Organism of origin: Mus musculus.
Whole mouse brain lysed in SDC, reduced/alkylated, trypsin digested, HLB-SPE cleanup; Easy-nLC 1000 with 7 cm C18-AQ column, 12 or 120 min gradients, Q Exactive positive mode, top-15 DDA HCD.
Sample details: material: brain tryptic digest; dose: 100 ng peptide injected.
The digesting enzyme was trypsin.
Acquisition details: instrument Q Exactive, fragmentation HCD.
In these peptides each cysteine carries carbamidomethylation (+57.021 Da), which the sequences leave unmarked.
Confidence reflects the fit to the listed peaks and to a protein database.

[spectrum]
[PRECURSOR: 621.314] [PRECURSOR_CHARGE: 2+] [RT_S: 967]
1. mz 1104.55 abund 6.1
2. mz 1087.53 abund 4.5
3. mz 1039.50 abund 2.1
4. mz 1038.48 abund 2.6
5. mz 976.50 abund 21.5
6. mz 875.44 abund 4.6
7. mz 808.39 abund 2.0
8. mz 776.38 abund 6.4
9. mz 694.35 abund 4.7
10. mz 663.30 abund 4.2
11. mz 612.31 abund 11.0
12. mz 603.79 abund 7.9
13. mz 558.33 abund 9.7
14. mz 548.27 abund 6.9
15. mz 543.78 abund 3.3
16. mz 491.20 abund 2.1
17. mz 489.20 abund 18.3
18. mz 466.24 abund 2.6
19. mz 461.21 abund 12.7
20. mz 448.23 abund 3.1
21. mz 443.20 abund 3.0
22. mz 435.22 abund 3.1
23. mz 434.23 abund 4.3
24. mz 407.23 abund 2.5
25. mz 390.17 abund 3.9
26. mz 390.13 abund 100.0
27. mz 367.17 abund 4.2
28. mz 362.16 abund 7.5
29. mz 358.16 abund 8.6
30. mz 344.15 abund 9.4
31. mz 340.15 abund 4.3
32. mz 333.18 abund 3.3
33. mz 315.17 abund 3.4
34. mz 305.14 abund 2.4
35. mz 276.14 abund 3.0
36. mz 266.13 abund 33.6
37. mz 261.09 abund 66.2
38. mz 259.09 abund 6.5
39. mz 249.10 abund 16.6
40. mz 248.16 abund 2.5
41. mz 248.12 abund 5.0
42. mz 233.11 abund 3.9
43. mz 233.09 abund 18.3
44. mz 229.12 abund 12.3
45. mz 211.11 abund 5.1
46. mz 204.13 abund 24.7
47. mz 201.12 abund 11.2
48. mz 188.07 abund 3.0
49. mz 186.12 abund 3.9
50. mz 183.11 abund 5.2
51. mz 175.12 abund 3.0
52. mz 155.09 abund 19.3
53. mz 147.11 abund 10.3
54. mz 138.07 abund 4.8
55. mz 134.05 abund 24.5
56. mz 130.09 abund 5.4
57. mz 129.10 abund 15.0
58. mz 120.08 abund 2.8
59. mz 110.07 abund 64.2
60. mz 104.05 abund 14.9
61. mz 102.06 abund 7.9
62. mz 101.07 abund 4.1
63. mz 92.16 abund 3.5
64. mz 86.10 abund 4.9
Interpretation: HQTVLDNTEGK (firm, 99%)
Monoisotopic mass: 1240.6048 Da
Matched intensity: 42%
Precursor neutral mass: 1240.613 Da
Peak identities:
86.10	immonium L/I
101.07	immonium Q
102.06	immonium E
110.07	immonium H
129.10	y1-H2O
130.09	y1-NH3
147.11	y1
186.12	y2-H2O
204.13	y2
248.12	b2-H2O
249.10	b2-NH3
266.13	b2
315.17	y3-H2O
333.18	y3
367.17	b3
434.23	y4
448.23	b4-H2O
466.24	b4
543.78	y10-H2O^2
548.27	y5
612.31	prec-H2O^2
663.30	y6
694.35	b6
776.38	y7
808.39	b7
875.44	y8
976.50	y9
1038.48	b9
1087.53	y10-NH3
1104.55	y10